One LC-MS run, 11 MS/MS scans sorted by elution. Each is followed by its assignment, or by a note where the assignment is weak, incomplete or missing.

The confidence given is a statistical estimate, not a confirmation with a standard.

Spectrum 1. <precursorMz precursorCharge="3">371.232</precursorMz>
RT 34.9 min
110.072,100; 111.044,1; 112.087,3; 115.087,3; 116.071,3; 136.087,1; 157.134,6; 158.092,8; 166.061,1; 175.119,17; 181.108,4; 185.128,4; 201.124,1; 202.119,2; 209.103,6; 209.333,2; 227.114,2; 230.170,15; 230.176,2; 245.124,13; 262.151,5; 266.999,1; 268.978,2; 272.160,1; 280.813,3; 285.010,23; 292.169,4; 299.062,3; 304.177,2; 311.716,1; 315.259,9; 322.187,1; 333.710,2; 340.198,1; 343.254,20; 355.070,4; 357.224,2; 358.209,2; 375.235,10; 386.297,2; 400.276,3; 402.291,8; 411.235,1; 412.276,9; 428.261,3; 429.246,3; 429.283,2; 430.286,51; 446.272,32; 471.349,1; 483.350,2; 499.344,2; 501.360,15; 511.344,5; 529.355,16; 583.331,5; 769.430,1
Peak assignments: y1 +R 175.119 | y2 +S 262.151 | y3 +L 375.235 | y4 +A 446.272 | y5 +H 583.331 | y5^2+ 292.169 | y7 +SV 769.430 | b1 +(tmt)-L 343.254 | b2 +S 430.286 | b3 +V 529.355 | b4^2+ +H 333.710 | y1-NH3 158.092 | y2-NH3 245.124 | y3-H2O 357.224 | y3-NH3 358.209 | y4-H2O 428.261 | y4-NH3 429.246 | b2-H2O 412.276 | b3-H2O 511.344 | a1 315.259 | a2 402.291 | a3 501.360 | int AL-CO 157.134 | int HA-CO 181.108 | int AL 185.128 | int LS 201.124 | int HA 209.103 | int ALS 272.160 | int HAL 322.187 | imm. H 110.072 | imm. R-NH3 112.087 | cleaved tag 230.170
Proposed peptides:
- (tmt)-LSVHALSR (prob. 99%)

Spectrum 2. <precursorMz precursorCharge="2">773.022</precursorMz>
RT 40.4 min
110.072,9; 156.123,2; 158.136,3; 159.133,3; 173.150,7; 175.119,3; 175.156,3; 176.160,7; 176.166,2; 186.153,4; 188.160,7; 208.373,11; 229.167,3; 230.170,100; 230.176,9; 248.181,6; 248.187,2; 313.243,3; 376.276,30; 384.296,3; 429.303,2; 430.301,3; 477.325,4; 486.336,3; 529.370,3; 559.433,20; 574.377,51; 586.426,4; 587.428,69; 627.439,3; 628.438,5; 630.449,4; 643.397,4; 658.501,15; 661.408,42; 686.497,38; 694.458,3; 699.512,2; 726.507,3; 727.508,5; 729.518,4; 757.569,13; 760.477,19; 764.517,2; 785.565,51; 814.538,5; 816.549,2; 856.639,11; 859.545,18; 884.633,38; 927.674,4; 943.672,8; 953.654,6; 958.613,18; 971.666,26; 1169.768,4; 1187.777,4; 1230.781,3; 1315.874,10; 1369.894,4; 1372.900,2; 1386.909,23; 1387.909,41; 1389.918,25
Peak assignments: y1 +K(tmt) 376.276 | y2 +T 477.325 | y3 +P 574.377 | y4 +S 661.408 | y5 +V 760.477 | y6 +V 859.545 | y7 +V 958.613 | b1 +(tmt)-K(tmt) 587.428 | b2 +V 686.497 | b3 +V 785.565 | b4 +V 884.633 | b5 +S 971.666 | b5^2+ 486.336 | b7 +PT 1169.768 | y4-H2O 643.397 | b5-H2O 953.654 | a1 559.433 | a2 658.501 | a3 757.569 | a4 856.639 | a5 943.672 | cleaved tag 230.170
Proposed peptides:
- (tmt)-K(tmt)VVVSPTK(tmt) (prob. 99%)

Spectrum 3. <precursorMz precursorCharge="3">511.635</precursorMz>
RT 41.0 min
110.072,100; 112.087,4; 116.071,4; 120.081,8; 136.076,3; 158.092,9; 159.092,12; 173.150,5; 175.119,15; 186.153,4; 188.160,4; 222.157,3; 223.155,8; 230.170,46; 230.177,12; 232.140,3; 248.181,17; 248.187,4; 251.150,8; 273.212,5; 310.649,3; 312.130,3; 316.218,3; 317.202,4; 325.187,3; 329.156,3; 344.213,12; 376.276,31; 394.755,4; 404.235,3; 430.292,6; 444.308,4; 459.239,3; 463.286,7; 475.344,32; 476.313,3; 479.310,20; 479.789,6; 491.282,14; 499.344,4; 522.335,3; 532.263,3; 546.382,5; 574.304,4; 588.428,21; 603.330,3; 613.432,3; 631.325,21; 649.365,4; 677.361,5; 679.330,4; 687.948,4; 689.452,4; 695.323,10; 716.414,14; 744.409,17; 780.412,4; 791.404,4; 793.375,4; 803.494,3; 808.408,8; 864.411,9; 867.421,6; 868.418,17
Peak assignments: y1 +K(tmt) 376.276 | y2 +V 475.344 | y3 +L 588.428 | b1 +(tmt)-S 317.202 | b2 +S 404.235 | b5 +M(ox)SG 695.323 | b6 +L 808.408 | b4-CH4SO 574.304 | b5-CH4SO 631.325 | b6-CH4SO 744.409 | a6 780.412 | imm. H 110.072 | cleaved tag 230.170
Proposed peptides:
- (tmt)-SSM(ox)SGLHLVK(tmt) (prob. 99%)

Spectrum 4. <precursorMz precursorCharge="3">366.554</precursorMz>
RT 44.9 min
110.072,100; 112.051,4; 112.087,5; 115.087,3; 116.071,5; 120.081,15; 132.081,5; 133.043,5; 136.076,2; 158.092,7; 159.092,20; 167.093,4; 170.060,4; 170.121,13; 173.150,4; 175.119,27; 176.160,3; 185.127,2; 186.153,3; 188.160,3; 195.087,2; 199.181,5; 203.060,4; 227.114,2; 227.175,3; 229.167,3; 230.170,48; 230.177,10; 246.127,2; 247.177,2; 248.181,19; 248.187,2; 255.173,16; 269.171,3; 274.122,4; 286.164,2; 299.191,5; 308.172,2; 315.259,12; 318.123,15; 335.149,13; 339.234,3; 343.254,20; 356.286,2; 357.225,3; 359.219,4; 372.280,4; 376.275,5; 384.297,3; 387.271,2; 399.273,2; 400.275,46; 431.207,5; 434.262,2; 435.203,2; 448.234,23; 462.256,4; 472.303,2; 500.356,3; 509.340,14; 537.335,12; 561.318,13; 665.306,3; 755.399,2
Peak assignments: y1 +R 175.119 | y2 +C(cam) 335.149 | y3 +L 448.234 | y4 +L 561.318 | y6 +GH 755.399 | b1 +(tmt)-L 343.254 | b2 +G 400.275 | b3 +H 537.335 | b3^2+ 269.171 | y1-NH3 158.092 | y2-NH3 318.123 | y3-NH3 431.207 | a1 315.259 | a2 372.280 | a3 509.340 | int GH-CO 167.093 | int GH 195.087 | int LL-CO 199.181 | int LL 227.175 | int LC(cam)-CO 246.127 | int LC(cam) 274.122 | int GHL 308.172 | imm. H 110.072 | imm. R-NH3 112.087 | imm. C(cam) 133.043 | cleaved tag 230.170
Proposed peptides:
- (tmt)-LGHLLC(cam)R (prob. 99%)

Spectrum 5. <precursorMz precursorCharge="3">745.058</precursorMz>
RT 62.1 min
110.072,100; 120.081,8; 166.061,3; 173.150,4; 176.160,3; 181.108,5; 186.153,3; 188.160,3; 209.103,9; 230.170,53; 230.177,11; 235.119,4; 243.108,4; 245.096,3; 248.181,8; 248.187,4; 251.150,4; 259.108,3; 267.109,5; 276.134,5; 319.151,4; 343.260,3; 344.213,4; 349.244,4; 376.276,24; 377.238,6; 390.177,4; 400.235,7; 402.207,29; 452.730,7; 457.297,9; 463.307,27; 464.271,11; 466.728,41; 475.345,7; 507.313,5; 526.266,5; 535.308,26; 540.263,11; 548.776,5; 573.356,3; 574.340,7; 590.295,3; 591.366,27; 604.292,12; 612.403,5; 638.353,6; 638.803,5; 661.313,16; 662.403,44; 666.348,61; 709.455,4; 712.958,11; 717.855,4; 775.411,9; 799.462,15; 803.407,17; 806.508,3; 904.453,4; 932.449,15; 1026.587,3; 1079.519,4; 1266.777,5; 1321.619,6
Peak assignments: y1 +K(tmt) 376.276 | y2 +S 463.307 | y3 +Q 591.366 | y4 +A 662.403 | y5 +H 799.462 | y5^2+ 400.235 | y7 +NL 1026.587 | b1 +(tmt)-F 377.238 | b2 +S 464.271 | b3 +A 535.308 | b4 +M 666.348 | b5 +H 803.407 | b5^2+ 402.207 | b6 +E 932.449 | b6^2+ 466.728 | b7 +F 1079.519 | b7^2+ 540.263 | b8^2+ +Q 604.292 | b9 +N 1321.619 | b9^2+ 661.313 | b10^2+ +L 717.855 | y3-H2O 573.356 | y3-NH3 574.340 | y11-H2O^2+ 775.411 | a1 349.244 | a3 507.313 | a4 638.353 | a6 904.453 | int HA-CO 181.108 | int HA 209.103 | int QN 243.108 | int LH 251.150 | int HE 267.109 | int FQ 276.134 | int FQN 390.177 | imm. H 110.072 | imm. F 120.081 | cleaved tag 230.170
Proposed peptides:
- (tmt)-FSAMHEFQNLHAQSK(tmt) (prob. 99%)

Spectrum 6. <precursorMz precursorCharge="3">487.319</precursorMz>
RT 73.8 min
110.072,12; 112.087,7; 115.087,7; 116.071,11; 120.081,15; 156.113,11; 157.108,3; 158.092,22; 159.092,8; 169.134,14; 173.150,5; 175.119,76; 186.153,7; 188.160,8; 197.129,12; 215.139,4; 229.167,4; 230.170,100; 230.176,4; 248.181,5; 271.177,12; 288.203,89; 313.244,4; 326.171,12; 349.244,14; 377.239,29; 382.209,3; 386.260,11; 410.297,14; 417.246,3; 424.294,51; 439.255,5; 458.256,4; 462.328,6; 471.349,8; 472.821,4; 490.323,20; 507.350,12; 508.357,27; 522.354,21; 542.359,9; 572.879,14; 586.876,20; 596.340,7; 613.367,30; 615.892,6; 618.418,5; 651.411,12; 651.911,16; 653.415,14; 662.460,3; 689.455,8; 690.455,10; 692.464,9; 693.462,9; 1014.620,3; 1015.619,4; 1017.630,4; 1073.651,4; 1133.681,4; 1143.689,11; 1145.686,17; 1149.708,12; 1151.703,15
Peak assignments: y1 +R 175.119 | y2 +L 288.203 | y3 +E 417.246 | y5 +PV 613.367 | y7^2+ +LK(tmt) 542.359 | b1 +(tmt)-F 377.239 | b2 +L 490.323 | b3^2+ +K(tmt) 424.294 | b4^2+ +P 472.821 | b5^2+ +V 522.354 | b6^2+ +E 586.876 | y1-H2O 157.108 | y1-NH3 158.092 | y2-NH3 271.177 | y5-NH3 596.340 | a1 349.244 | a2 462.328 | int PV-CO 169.134 | int PV 197.129 | int PVE 326.171 | int PVEL 439.255 | int LK(tmt) 471.349 | imm. R-NH3 112.087 | imm. F 120.081 | cleaved tag 230.170
Proposed peptides:
- (tmt)-FLK(tmt)PVELR (prob. 99%)

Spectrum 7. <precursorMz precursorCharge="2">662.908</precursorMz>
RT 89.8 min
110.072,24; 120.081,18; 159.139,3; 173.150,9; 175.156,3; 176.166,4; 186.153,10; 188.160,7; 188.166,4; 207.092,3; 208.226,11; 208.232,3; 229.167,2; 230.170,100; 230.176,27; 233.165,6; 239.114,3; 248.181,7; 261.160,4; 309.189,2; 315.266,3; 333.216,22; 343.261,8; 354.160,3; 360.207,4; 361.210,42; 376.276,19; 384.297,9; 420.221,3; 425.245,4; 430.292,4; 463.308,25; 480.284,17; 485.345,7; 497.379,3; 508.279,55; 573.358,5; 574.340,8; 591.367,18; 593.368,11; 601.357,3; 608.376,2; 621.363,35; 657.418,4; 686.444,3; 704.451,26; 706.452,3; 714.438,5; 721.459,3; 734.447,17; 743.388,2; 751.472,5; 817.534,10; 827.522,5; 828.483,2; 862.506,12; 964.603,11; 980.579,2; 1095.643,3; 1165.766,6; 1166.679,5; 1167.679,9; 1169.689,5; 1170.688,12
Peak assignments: y1 +K(tmt) 376.276 | y2 +S 463.308 | y3 +Q 591.367 | y4 +L 704.451 | y5 +I 817.534 | y6 +F 964.603 | b1 +(tmt)-M 361.210 | b2 +F 508.279 | b3 +I 621.363 | b4 +L 734.447 | b5 +Q 862.506 | y3-H2O 573.358 | y3-NH3 574.340 | y4-H2O 686.444 | a1 333.216 | a2 480.284 | a3 593.368 | a4 706.452 | int FI-CO 233.165 | int FI 261.160 | imm. F 120.081 | cleaved tag 230.170
Proposed peptides:
- (tmt)-MFILQSK(tmt) (prob. 50%)
- (tmt)-MFLIQSK(tmt) (prob. 50%)

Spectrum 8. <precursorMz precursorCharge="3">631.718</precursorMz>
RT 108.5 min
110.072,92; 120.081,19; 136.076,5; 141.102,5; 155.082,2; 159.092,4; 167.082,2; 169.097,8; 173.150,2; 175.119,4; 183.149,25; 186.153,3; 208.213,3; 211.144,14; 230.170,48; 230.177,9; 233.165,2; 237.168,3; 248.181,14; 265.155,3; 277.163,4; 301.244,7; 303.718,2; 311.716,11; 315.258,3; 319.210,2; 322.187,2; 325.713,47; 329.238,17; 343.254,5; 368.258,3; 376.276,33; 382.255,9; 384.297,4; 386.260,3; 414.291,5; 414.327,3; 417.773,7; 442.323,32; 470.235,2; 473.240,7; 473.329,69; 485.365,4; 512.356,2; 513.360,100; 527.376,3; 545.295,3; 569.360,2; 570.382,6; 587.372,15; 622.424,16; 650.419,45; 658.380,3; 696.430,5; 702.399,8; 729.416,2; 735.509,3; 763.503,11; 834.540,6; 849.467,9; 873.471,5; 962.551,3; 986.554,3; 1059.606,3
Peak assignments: y1 +K(tmt) 376.276 | y2 +P 473.329 | y2^2+ 237.168 | y3 +N 587.372 | y4 +D 702.399 | y5 +F 849.467 | y6 +L 962.551 | y7 +P 1059.606 | b1 +(tmt)-V 329.238 | b2 +L 442.323 | b3 +A 513.360 | b4 +H 650.419 | b4^2+ 325.713 | b5 +L 763.503 | b5^2+ 382.255 | b6 +A 834.540 | b6^2+ 417.773 | y3-H2O 569.360 | a1 301.244 | a2 414.327 | a3 485.365 | a4 622.424 | a5 735.509 | int AP-CO 141.102 | int AP 169.097 | int PL-CO 183.149 | int PL 211.144 | int LAH 322.187 | int PLFD 473.240 | imm. H 110.072 | imm. F 120.081 | cleaved tag 230.170
Proposed peptides:
- (tmt)-VLAHLAPLFDNPK(tmt) (prob. 99%)

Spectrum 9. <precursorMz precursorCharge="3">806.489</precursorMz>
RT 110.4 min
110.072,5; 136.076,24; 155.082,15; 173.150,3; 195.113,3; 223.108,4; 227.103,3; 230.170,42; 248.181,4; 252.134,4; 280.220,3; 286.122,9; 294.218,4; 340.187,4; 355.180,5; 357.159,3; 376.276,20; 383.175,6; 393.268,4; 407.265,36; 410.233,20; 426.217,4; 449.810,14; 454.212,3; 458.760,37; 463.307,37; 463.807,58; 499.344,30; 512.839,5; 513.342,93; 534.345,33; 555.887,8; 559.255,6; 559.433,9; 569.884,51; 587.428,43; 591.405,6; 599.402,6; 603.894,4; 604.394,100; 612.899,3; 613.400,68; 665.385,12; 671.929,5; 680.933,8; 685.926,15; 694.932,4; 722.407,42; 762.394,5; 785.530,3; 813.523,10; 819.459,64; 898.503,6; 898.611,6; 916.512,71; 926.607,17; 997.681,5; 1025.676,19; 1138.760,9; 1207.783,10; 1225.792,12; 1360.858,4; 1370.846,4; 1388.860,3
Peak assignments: y1 +K(tmt) 376.276 | y2 +S 463.307 | y3 +A 534.345 | y4 +M 665.385 | y5 +G 722.407 | y6 +P 819.459 | y6^2+ 410.233 | y7 +P 916.512 | y7^2+ 458.760 | b1 +(tmt)-K(tmt) 587.428 | b1^2+ 294.218 | b3 +PE 813.523 | b3^2+ 407.265 | b4 +L 926.607 | b4^2+ 463.807 | b5 +V 1025.676 | b5^2+ 513.342 | b6 +I 1138.760 | b6^2+ 569.884 | b7 +S 1225.792 | b7^2+ 613.400 | b8 +Y 1388.860 | b8^2+ 694.932 | y7-H2O 898.503 | b7-H2O 1207.783 | b7-H2O^2+ 604.394 | b8-H2O 1370.846 | b8-H2O^2+ 685.926 | a1 559.433 | a3 785.530 | a4 898.611 | a5 997.681 | a8 1360.858 | int PG 155.082 | int PP 195.113 | int PE 227.103 | int PPG 252.134 | int PGM 286.122 | int PEL 340.187 | int PGMA 357.159 | int PPGM 383.175 | int PPGMA 454.212 | imm. Y 136.076 | cleaved tag 230.170
Proposed peptides:
- (tmt)-K(tmt)PELVISYLPPGMASK(tmt) (prob. 99%)

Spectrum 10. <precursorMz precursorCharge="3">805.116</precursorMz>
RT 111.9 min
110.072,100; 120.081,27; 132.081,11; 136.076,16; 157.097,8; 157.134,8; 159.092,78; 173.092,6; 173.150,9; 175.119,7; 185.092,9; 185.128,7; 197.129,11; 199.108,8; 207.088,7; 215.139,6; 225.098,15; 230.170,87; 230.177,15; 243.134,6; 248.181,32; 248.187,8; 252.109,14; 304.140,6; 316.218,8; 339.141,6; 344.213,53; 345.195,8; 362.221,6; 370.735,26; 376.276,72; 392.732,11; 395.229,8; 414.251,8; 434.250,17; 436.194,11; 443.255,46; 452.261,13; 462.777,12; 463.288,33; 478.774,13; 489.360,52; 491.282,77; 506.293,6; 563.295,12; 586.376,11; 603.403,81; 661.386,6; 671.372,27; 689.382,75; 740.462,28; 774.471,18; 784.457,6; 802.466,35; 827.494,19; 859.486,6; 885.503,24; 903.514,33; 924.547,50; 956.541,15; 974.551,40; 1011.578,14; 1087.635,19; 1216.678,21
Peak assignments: y1 +K(tmt) 376.276 | y2 +L 489.360 | y3 +N 603.403 | y4 +H 740.462 | y4^2+ 370.735 | y5 +S 827.494 | y5^2+ 414.251 | y6 +P 924.547 | y6^2+ 462.777 | y7 +S 1011.578 | y7^2+ 506.293 | b1 +(tmt)-N 344.213 | b2 +F 491.282 | b4 +PT 689.382 | b5 +I 802.466 | b6 +T 903.514 | b7 +A 974.551 | b8 +L 1087.635 | b9 +E 1216.678 | y3-NH3 586.376 | y4-NH3^2+ 362.221 | b4-H2O 671.372 | b5-H2O 784.457 | b6-H2O 885.503 | b7-H2O 956.541 | a1 316.218 | a2 463.288 | a4 661.386 | a5 774.471 | int SP-CO 157.097 | int AL-CO 157.134 | int TA 173.092 | int SP 185.092 | int AL 185.128 | int TI-H2O 197.129 | int PT 199.108 | int SH-H2O 207.088 | int TI 215.139 | int SH 225.098 | int LE 243.134 | int HN 252.109 | int SHN 339.141 | int PSHN 436.194 | imm. H 110.072 | imm. F 120.081 | imm. W 159.092 | cleaved tag 230.170
Proposed peptides:
- (tmt)-NFPTITALEWSPSHNLK(tmt) (prob. 99%)

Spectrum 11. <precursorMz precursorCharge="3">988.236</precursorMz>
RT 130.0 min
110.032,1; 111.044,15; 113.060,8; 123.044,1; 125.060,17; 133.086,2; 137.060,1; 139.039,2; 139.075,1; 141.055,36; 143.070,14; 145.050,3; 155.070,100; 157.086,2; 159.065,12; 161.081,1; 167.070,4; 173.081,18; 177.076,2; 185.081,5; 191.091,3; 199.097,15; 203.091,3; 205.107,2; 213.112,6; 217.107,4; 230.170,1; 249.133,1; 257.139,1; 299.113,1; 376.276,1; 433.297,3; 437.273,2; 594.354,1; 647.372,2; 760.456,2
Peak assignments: y1 +K(tmt) 376.276 | y2 +G 433.297 | b4 647.372 | b5 +I 760.456 | cleaved tag 230.170
Proposed peptides:
- (tmt)-AAFQIISQVISEATEQVLATTVGK(tmt) (prob. 60%)
- anything else (prob. 40%)

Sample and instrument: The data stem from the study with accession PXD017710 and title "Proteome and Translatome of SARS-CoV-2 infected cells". Material from Homo sapiens was analysed. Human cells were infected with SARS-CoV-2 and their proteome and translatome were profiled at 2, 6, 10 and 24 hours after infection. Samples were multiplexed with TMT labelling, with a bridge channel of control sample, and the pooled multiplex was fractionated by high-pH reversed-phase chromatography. Conditions of this sample: run type: fraction series; material: cells; fraction: 8. Enzyme: trypsin. Which instrument and fragmentation? Q Exactive HF and HCD.